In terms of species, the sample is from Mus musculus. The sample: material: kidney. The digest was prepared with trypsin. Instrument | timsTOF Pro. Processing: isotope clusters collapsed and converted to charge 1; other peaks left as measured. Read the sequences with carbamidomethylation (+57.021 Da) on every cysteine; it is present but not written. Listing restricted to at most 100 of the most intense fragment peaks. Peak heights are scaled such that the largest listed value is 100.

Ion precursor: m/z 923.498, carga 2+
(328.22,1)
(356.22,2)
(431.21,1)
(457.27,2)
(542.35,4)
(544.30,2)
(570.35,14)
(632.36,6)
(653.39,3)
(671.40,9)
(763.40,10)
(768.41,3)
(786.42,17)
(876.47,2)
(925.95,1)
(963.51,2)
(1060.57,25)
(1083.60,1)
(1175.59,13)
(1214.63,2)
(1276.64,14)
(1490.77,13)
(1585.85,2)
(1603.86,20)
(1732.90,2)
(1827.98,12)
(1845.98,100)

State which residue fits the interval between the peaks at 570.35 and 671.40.
gap=101.05; residue=threonine (T); residue mass=101.05

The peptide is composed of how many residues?
Number of residues: 16.

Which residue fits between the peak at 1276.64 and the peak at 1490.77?
Between the peaks lies a gap of 214.13, matching lysine (K) with hydroxyisobutyrylation, for which the residue mass is 214.13.

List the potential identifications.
{"LEIK(+86.04)TDPSIMGGMIVR": "90%"}

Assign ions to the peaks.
{"y6": 632.36, "y7": 763.40, "y8": 876.47, "y9": 963.51, "y10": 1060.57, "y11": 1175.59, "y12": 1276.64, "y13": 1490.77, "y14": 1603.86, "y15": 1732.90, "b3": 356.22, "b4": 570.35, "b5": 671.40, "b6": 786.42, "b9": 1083.60, "b10": 1214.63, "y14-H2O": 1585.85, "b5-H2O": 653.39, "b6-H2O": 768.41, "a3": 328.22, "a4": 542.35, "precursor": 1845.98, "K(+86.04)TD internal": 431.21, "EIK(+86.04) internal": 457.27, "IK(+86.04)TD internal": 544.30}

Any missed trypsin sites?
It has none.

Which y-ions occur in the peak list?
y6, y7, y8, y9, y10, y11, y12, y13, y14 and y15.

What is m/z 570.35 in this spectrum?
Assignment for m/z 570.35: b4, i.e. the first 4 residues (LEIK), charge 1+.

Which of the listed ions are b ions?
b3, b4, b5, b6, b9 and b10.